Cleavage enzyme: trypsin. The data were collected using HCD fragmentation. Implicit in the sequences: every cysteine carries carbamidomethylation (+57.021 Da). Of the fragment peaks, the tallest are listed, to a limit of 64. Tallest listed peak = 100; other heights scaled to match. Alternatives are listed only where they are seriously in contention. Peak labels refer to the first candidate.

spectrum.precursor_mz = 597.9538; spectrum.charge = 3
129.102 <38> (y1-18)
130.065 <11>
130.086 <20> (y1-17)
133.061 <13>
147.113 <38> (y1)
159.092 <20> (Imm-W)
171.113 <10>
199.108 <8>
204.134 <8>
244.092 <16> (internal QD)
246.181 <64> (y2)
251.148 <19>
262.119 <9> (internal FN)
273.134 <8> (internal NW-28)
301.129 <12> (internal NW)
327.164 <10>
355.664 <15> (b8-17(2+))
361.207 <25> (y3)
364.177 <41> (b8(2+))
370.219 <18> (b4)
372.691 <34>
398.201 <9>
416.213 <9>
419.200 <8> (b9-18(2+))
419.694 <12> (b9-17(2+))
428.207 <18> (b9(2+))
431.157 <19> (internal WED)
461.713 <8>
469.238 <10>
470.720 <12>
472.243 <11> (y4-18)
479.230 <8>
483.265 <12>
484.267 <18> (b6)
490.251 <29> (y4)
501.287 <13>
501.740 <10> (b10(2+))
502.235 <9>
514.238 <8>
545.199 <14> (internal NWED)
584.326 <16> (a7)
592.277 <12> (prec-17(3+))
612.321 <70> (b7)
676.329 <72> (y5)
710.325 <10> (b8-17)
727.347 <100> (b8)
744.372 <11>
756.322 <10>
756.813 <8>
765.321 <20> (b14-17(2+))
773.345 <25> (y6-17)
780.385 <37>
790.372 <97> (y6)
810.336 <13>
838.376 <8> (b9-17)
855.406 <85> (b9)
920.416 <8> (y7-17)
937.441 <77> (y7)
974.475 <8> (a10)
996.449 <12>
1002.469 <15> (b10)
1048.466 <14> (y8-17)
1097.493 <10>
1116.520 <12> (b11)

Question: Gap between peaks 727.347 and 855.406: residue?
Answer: Gap 128.059: glutamine (Q), residue mass 128.059.

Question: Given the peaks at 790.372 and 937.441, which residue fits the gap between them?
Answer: Observed 147.069, residue mass 147.068, matched to phenylalanine (F).

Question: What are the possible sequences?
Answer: GGVRGGQDQFNWEDVK [0.99]